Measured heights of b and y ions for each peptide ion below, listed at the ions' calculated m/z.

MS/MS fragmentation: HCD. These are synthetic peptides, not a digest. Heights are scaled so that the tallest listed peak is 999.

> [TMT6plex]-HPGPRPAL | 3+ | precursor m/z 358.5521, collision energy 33
132.102 | 60 y1+,
184.118 | 160 b1++,
203.139 | 10 y2+,
232.645 | 20 b2++,
261.155 | 50 b3++,
277.176 | 30 y5++,
300.192 | 120 y3+,
354.214 | 110 y7++,
367.229 | 999 b1+,
387.732 | 40 b5++,
436.259 | 20 b6++,
456.293 | 40 y4+,
471.777 | 40 b7++,
521.303 | 30 b3+,
553.346 | 460 y5+,
610.367 | 679 y6+,
707.420 | 140 y7+

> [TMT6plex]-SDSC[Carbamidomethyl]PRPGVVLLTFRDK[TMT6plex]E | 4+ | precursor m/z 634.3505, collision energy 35
148.060 | 150 y1+,
317.202 | 50 b1+,
432.229 | 789 b2+,
466.727 | 440 b6++,
505.318 | 330 y2+,
512.785 | 70 y6++,
519.261 | 160 b3+,
534.985 | 90 y12+++,
569.327 | 110 y7++,
593.298 | 180 b9++,
619.370 | 230 y14+++,
620.345 | 340 y3+,
639.019 | 100 b15+++,
642.832 | 380 b10++,
675.403 | 150 y9++,
677.361 | 140 b16+++,
679.292 | 380 b4+,
699.374 | 380 b11++,
701.724 | 999 y16+++,
753.448 | 210 y11++,
755.916 | 270 b12++,
801.974 | 879 y12++,
806.440 | 100 b13++

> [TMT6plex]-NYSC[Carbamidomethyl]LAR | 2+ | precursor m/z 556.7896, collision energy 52
175.119 | 999 y1+,
246.156 | 120 y2+,
344.213 | 649 b1+,
359.240 | 50 y3+,
507.276 | 539 b2+,
519.271 | 50 y4+,
594.308 | 340 b3+,
606.303 | 60 y5+,
754.339 | 140 b4+,
769.366 | 40 y6+

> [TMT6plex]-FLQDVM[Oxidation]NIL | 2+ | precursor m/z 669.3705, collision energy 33
132.102 | 10 y1+,
245.186 | 70 y2+,
377.239 | 60 b1+,
490.323 | 110 b2+,
506.264 | 50 y4+,
618.381 | 230 b3+,
733.408 | 989 b4+,
832.477 | 999 b5+,
961.502 | 10 y8+,
979.512 | 320 b6+,
1093.555 | 340 b7+

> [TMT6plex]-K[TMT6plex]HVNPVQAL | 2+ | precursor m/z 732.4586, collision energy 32
132.102 | 30 y1+,
331.198 | 50 y3+,
469.303 | 609 b4++,
517.829 | 340 b5++,
527.319 | 110 y5+,
567.363 | 809 b6++,
587.428 | 80 b1+,
631.393 | 999 b7++,
641.362 | 20 y6+,
666.911 | 440 b8++,
823.555 | 80 b3+,
877.489 | 20 y8+,
937.598 | 200 b4+,
1133.719 | 50 b6+

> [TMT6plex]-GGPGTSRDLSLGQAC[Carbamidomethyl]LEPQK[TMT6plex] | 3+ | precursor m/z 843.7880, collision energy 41
287.192 | 130 b1+,
301.197 | 50 y3++,
344.213 | 140 b2+,
376.276 | 589 y1+,
421.738 | 40 b7++,
479.251 | 170 b8++,
498.287 | 80 b4+,
504.334 | 180 y2+,
535.793 | 30 b9++,
579.309 | 60 b10++,
599.335 | 100 b5+,
601.387 | 999 y3+,
635.851 | 40 b11++,
664.362 | 60 b12++,
686.367 | 60 b6+,
728.391 | 200 b13++,
730.430 | 120 y4+,
763.910 | 80 b14++,
843.514 | 40 y5+,
843.925 | 120 b15++,
844.448 | 270 y13++,
900.467 | 30 b16++,
957.495 | 40 b8+,
964.989 | 30 b17++,
1003.544 | 20 y6+,
1070.579 | 20 b9+,
1270.695 | 20 b11+,
1327.717 | 30 b12+

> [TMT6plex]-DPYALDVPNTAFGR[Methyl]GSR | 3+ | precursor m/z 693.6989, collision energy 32
175.119 | 50 y1+,
319.172 | 30 y3+,
345.197 | 340 b1+,
382.712 | 10 y7++,
433.236 | 20 y8++,
442.250 | 10 b2+,
538.783 | 160 y10++,
588.318 | 999 y11++,
605.313 | 50 b3+,
645.831 | 30 y12++,
676.350 | 140 b4+,
702.373 | 20 y13++,
737.892 | 20 y14++,
789.434 | 20 b5+,
867.950 | 300 y16++,
904.461 | 330 b6+,
952.989 | 20 b16++,
1003.530 | 70 b7+,
1076.560 | 20 y10+

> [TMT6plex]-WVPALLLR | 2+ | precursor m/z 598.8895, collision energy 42
175.119 | 999 y1+,
288.203 | 100 y2+,
341.734 | 10 y6++,
401.287 | 60 y3+,
416.250 | 959 b1+,
514.371 | 30 y4+,
515.318 | 879 b2+,
585.408 | 40 y5+,
612.371 | 40 b3+,
682.461 | 689 y6+,
683.408 | 559 b4+,
781.529 | 300 y7+,
796.492 | 490 b5+,
909.576 | 150 b6+

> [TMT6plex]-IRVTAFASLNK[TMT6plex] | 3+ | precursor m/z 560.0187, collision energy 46
250.181 | 130 b2++,
343.254 | 170 b1+,
350.239 | 70 b4++,
376.276 | 999 y1+,
385.758 | 140 b5++,
459.292 | 230 b6++,
490.319 | 639 y2+,
494.811 | 150 b7++,
499.355 | 60 b2+,
538.327 | 140 b8++,
603.403 | 140 y3+,
690.435 | 210 y4+,
699.471 | 60 b4+,
761.472 | 190 y5+,
770.509 | 90 b5+,
917.577 | 80 b6+,
1075.646 | 60 b8+

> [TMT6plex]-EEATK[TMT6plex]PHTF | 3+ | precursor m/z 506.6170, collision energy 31
166.086 | 30 y1+,
267.134 | 60 y2+,
404.193 | 20 y3+,
488.255 | 30 b2+,
501.246 | 40 y4+,
509.303 | 999 b5++,
557.829 | 70 b6++,
559.292 | 20 b3+,
626.359 | 210 b7++,
660.340 | 20 b4+